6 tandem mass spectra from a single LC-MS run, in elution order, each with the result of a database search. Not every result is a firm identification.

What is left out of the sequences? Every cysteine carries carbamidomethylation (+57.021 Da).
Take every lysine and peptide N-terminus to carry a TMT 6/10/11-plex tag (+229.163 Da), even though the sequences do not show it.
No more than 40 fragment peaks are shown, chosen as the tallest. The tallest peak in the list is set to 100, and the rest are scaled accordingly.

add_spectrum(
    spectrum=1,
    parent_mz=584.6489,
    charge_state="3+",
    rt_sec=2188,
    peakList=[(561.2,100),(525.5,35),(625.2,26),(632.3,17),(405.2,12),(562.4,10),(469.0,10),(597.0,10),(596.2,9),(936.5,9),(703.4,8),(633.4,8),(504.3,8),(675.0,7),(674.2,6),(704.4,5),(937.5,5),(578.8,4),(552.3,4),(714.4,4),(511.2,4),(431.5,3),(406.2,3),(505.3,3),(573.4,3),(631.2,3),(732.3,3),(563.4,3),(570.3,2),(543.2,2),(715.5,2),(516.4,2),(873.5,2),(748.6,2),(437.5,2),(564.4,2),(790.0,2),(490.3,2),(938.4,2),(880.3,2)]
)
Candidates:
* ANDTTFGLAAGVFT(-18.01)R - 0.85
Calculated monoisotopic mass: 1750.9205 Da
Protein's organism: Homo sapiens
Interpreted peaks:
| m/z | ion |
|---|---|
| 405.2 | y3 |
| 406.2 | y3 M+1 |
| 469.0 | b7(2+) |
| 504.3 | y4 |
| 505.3 | y4 M+1 |
| 525.5 | b8(2+) |
| 596.2 | b10(2+) |
| 625.2 | b11(2+) |
| 631.2 | b4 |
| 632.3 | y6 |
| 633.4 | y6 M+1 |
| 703.4 | y7 |
| 714.4 | b5-18 |
| 732.3 | b5 |
| 873.5 | y9 |
| 936.5 | b7 |
| 937.5 | b7 M+1 |

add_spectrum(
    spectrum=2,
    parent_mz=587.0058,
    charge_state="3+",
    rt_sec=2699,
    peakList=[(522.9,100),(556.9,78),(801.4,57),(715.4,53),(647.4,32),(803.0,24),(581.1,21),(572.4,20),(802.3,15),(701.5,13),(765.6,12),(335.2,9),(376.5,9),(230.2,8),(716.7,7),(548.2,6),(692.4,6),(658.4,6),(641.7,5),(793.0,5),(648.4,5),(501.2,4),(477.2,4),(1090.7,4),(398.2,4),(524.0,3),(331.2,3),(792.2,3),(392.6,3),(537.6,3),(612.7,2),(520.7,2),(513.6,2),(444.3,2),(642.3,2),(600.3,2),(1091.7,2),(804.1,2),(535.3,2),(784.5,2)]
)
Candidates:
* TLGVDFIDVATK with a sodium ion in place of a proton (+21.982 Da) (unlocalised) - 0.90
Protein's organism: Homo sapiens
Interpreted peaks:
| m/z | ion |
|---|---|
| 331.2 | b1 |
| 376.5 | y1 |
| 444.3 | b2 |
| 477.2 | y2 |
| 501.2 | b3 |
| 522.9 | y7(2+) |
| 548.2 | y3 |
| 556.9 | b8(2+) |
| 572.4 | a4 |
| 581.1 | precursor-18(3+) |
| 600.3 | b4 |
| 647.4 | y4 |
| 648.4 | y4 M+1 |
| 658.4 | y10(2+) |
| 692.4 | b11(2+) |
| 715.4 | b5 |
| 784.5 | y5 |

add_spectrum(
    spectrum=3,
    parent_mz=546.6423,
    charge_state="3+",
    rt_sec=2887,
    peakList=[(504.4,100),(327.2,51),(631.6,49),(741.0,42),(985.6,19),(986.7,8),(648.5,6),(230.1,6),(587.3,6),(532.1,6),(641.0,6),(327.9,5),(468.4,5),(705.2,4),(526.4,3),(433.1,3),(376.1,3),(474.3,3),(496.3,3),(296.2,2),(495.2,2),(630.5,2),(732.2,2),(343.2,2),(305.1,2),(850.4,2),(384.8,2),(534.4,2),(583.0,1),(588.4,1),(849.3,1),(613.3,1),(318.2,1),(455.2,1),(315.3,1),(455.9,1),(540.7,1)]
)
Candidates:
* IMLPWDPTGK, carrying a sodium ion in place of a proton (+21.982 Da) at an undetermined site - 0.90
Protein's organism: Homo sapiens
Interpreted peaks:
| m/z | ion |
|---|---|
| 433.1 | y2 |
| 474.3 | b2 |
| 495.2 | b6-18(2+) |
| 504.4 | b6(2+) |
| 526.4 | y7(2+) |
| 587.3 | b3 |
| 588.4 | b3 M+1 |
| 631.6 | y4 |
| 648.5 | y9(2+) |

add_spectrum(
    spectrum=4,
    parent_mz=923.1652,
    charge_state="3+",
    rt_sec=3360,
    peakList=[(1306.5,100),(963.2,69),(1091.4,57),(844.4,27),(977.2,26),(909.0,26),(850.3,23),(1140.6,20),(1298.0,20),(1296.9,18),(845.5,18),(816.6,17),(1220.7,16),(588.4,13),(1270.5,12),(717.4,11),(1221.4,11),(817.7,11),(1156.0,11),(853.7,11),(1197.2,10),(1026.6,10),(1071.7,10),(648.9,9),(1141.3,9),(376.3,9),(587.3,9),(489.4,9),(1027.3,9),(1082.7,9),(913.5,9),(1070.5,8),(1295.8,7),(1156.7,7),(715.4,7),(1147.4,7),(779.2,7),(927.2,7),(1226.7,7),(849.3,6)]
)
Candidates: no peptide assigned

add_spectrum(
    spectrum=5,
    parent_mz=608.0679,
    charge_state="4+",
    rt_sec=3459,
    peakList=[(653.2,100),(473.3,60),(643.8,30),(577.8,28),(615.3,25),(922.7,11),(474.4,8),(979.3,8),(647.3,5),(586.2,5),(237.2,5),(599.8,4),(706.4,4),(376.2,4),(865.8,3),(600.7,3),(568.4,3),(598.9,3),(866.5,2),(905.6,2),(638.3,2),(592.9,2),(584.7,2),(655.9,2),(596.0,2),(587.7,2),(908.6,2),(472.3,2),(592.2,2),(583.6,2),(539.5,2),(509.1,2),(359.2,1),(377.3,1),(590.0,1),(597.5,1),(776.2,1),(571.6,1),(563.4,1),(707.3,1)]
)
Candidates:
* FLDGNELTLADCNLLPK + a calcium ion in place of two protons (+37.947 Da) (site open) - 0.90
Protein's organism: Homo sapiens
Interpreted peaks:
| m/z | ion |
|---|---|
| 237.2 | y2(2+) |
| 376.2 | y1 |
| 473.3 | y2 |
| 474.4 | y2 M+1 |
| 568.4 | y3-18 |
| 586.2 | y3 |
| 599.8 | y8(2+) |
| 643.8 | b10-18(2+) |
| 706.4 | y10(2+) |
| 865.8 | b13(2+) |
| 905.6 | b6 |
| 922.7 | b14(2+) |
| 979.3 | b15(2+) |

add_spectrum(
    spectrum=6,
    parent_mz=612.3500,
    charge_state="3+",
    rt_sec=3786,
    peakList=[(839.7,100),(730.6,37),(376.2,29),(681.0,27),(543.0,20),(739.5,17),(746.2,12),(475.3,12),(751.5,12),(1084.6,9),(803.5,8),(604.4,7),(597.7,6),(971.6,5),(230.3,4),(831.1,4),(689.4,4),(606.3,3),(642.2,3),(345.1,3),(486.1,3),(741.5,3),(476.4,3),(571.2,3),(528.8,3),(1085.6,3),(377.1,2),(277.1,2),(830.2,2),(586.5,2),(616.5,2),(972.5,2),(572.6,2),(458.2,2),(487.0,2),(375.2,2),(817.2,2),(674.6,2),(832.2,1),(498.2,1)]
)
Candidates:
* DLLAVVFYGTEK with a sodium ion in place of a proton (+21.982 Da) (unlocalised) - 0.90
Protein's organism: Homo sapiens
Interpreted peaks:
| m/z | ion |
|---|---|
| 345.1 | b1 |
| 376.2 | y1 |
| 377.1 | y1 M+1 |
| 458.2 | b2 |
| 571.2 | b3 |
| 604.4 | b9(2+) |
| 606.3 | precursor-18(3+) |
| 642.2 | b4 |
| 689.4 | y10(2+) |
| 730.6 | b11(2+) |
| 741.5 | b5 |
| 746.2 | y11(2+) |

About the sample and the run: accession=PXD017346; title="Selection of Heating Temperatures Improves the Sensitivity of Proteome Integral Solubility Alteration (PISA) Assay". Source organism: Homo sapiens. The study evaluates how the choice of heating temperatures affects the sensitivity of the proteome integral solubility alteration (PISA) thermal shift assay. Human cell line lysate was treated with a ligand (here 10 mM NAD) or control, heated at selected temperatures (52 and 54 °C), and the soluble fractions were compared by TMT-based quantitative proteomics. Recorded for this sample: material: cell line lysate. Peptides were produced with trypsin as the protease. Acquisition details: instrument Orbitrap Fusion, fragmentation CID. Fragments were measured at unit resolution, so match them within 0.5 m/z.